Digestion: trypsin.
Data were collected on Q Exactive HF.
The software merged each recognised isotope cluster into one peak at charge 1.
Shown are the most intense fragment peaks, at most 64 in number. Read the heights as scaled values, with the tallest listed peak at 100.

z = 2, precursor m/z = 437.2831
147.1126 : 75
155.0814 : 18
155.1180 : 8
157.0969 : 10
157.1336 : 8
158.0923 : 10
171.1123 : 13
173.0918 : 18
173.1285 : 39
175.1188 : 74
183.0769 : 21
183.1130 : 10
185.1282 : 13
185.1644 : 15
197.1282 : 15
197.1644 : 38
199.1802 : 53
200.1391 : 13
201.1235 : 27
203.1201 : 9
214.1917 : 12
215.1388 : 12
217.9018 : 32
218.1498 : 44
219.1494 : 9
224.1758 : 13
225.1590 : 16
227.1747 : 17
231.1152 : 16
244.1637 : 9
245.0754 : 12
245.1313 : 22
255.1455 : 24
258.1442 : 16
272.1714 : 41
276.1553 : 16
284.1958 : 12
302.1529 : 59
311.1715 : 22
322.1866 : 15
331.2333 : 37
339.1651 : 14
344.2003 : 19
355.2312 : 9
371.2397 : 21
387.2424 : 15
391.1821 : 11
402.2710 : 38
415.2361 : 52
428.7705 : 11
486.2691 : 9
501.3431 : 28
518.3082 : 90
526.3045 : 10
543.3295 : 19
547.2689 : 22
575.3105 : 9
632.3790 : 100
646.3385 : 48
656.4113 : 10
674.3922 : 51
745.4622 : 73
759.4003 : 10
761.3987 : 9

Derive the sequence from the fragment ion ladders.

The neutral mass calculated from the precursor m/z 437.2831 and charge 2+ is 872.552 Da.

Reading from the C-terminal end, the y series starts at water plus a proton (19.018):
y1 147.1126: +128.0948 = K
y2 218.1498: +71.0372 = A
y3 331.2333: +113.0835 = L/I
y4 402.2710: +71.0377 = A
y5 501.3431: +99.0721 = V
y6 632.3790: +131.0359 = M
y7 745.4622: +113.0832 = L/I
Remainder from the last y ion to MH+: 128.10 = K

b ions: N-terminus first, starting mass one proton (1.007):
b? 543.3295: +542.3222 = a stretch of undetermined residues
b? 656.4113: +113.0818 = L/I
Going from the last b ion to the whole peptide (MH+ minus water): 199.14 = a gap that fits A + K (order open)

Match = KLMVALAK, mass (calc.) = 872.552 Da. Telling L from I takes more than these masses.

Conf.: confident
Explained peaks:
ion	m/z
y1	147.1126
y2	218.1498
y3	331.2333
y4	402.2710
y5	501.3431
y6	632.3790
y7	745.4622
b5	543.3295
b5^2	272.1714
b6	656.4113
y2-H2O	200.1391
y2-NH3	201.1235
b2-H2O	224.1758
b2-NH3	225.1590
b5-NH3	526.3045
a2	214.1917
parent-NH3^2	428.7705
internal-VAL	284.1958
internal-MVA	302.1529
internal-LMV	344.2003
internal-VALA	355.2312
internal-LMVA	415.2361